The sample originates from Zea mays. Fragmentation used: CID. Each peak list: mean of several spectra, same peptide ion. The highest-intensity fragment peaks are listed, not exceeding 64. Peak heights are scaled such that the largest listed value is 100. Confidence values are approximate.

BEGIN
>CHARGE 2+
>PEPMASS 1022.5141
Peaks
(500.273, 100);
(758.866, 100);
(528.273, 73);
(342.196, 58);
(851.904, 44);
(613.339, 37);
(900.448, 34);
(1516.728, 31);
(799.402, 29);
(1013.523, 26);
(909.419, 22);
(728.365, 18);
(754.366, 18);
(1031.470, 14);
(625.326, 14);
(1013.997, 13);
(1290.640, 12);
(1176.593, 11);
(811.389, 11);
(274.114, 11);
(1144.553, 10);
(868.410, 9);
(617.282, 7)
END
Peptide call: LIDWPEGGYLTADLPMPR
Confidence in the match: 0.99
Other possibilities: nothing close
Modified residues: none
Bond coverage: 12 of 17
Peak annotations:
342.20,b_3
500.27,a_4
528.27,b_4
613.34,y_5
617.28,int(PEGGYL)
625.33,b_5
728.37,y_6
754.37,b_6
758.87,y_14++
799.40,y_7
811.39,b_7
851.90,y_15++
868.41,b_8
900.45,y_8
909.42,y_16++
1013.52,y_9
1031.47,b_9
1144.55,b_10
1176.59,y_10
1290.64,y_12
1516.73,y_14